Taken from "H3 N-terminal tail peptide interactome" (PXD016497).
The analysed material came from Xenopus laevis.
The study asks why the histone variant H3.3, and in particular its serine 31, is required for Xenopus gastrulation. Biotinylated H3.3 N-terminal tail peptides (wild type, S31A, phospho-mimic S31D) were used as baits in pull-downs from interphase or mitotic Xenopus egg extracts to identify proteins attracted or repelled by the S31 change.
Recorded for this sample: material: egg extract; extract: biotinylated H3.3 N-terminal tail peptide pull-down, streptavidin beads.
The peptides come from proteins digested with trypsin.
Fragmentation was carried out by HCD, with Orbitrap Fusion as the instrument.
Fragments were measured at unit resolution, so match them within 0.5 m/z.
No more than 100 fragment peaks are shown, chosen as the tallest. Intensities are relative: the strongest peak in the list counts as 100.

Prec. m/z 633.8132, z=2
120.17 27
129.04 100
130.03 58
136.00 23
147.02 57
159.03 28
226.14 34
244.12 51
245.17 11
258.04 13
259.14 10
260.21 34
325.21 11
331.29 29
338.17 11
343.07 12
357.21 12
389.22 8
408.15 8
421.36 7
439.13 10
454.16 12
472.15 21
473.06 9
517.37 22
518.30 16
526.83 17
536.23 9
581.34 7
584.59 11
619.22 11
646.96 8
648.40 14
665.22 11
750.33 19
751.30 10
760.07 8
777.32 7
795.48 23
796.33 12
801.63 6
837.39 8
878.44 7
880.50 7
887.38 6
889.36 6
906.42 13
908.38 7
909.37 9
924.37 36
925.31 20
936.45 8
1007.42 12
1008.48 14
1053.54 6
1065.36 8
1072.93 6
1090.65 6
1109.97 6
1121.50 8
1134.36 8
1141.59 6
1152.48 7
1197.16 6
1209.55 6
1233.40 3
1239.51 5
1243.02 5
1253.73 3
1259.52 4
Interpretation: (ac)-GDKEFMWALK, near certain, 99%
Modifications: acetylation on the N-terminus | Monoisotopic mass: 1265.6114 Da | Measured neutral mass: 1265.612 Da | Stretches of unproven order: none
Peaks accounted for: Imm-F at 120.17, y(1)-18 at 129.04, y(1) at 147.02, Imm-W at 159.03, y(2) at 260.21, b(3)-18 at 325.21, y(3) at 331.29, b(3) at 343.07, b(4)-18 at 454.16, b(4) at 472.15, y(4) at 517.37, y(8)^2 at 526.83, y(9)^2 at 584.59, b(5) at 619.22, y(5) at 648.40, b(6) at 750.33, b(6) isotope at 751.30, y(6) at 795.48, y(6) isotope at 796.33, y(7)-18 at 906.42, a(7) at 908.38, y(7) at 924.37, y(7) isotope at 925.31, b(7) at 936.45, b(8) at 1007.42